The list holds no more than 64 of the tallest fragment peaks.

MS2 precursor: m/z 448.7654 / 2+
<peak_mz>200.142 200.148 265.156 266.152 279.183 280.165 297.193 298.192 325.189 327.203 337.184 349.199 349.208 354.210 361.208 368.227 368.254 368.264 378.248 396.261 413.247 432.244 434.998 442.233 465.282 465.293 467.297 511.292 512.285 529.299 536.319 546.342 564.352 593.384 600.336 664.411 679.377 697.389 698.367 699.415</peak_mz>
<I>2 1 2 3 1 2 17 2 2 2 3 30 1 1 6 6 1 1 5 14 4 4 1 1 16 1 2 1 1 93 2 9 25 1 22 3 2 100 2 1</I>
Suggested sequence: AKPAPAKVD (confidence 0.99)
PTMs: none | Formula: C40H69N11O12 | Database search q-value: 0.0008 | Source protein: Non-histone chromosomal protein HMG-14 (Hmgn1, P18608) | Taxon: Mus musculus | Residues the ladder does not order: V8-D9
Fragment assignments:
| m/z | ion |
|---|---|
| 361.21 | y(3) |
| 432.24 | y(4) |
| 529.30 | y(5) |
| 265.16 | y(5)^2 |
| 600.34 | y(6) |
| 697.39 | y(7) |
| 349.20 | y(7)^2 |
| 413.25 | y(8)^2 |
| 200.14 | b(2) |
| 297.19 | b(3) |
| 368.23 | b(4) |
| 465.28 | b(5) |
| 536.32 | b(6) |
| 664.41 | b(7) |
| 511.29 | y(5)-H2O |
| 679.38 | y(7)-H2O |
| 279.18 | b(3)-H2O |
| 280.17 | b(3)-NH3 |
| 266.15 | internal-PAP |
| 396.26 | internal-PAKV |
| 564.35 | internal-PAPAKV |

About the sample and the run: The sample was taken from Mus musculus. Sample conditions: material: liver; extract: endogenous peptide extract. No protease digestion was performed before the peptides were measured. The spectra were recorded on timsTOF HT.